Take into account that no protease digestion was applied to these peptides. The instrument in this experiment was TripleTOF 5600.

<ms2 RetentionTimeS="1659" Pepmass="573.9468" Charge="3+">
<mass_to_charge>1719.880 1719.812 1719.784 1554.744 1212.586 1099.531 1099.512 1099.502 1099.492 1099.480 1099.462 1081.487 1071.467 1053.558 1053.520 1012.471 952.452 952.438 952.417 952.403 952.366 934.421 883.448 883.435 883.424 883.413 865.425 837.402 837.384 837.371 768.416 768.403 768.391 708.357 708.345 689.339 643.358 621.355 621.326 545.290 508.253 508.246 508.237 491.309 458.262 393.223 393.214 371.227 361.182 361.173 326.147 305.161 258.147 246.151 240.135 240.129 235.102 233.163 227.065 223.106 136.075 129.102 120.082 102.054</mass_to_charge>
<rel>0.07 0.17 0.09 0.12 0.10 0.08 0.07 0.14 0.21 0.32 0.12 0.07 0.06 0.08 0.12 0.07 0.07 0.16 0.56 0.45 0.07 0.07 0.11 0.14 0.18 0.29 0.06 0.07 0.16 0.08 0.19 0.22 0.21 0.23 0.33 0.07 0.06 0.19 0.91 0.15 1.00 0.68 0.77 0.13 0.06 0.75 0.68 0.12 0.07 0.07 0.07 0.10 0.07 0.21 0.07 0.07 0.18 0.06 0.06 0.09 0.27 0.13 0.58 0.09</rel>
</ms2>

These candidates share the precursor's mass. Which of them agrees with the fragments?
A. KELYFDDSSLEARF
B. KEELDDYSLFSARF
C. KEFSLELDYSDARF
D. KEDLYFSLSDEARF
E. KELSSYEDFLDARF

KELSSYEDFLDARF, listed as E.

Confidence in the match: firm
Assignments:
y4: 508.253
y5: 621.326
y3: 393.223
imm(F): 120.082
b8: 952.417
imm(Y): 136.075
b6: 708.357
y6: 768.403
b9: 1099.492
parent: 1719.812
b5: 545.290
y7: 883.435
b3: 371.227
b13: 1554.744
b10: 1212.586
y2-NH3: 305.161
imm(E): 102.054
b2-H2O: 240.135
b2: 258.147
y8: 1012.471
b8-H2O: 934.421
b7: 837.402
b9-H2O: 1081.487
b4: 458.262
y7-H2O: 865.425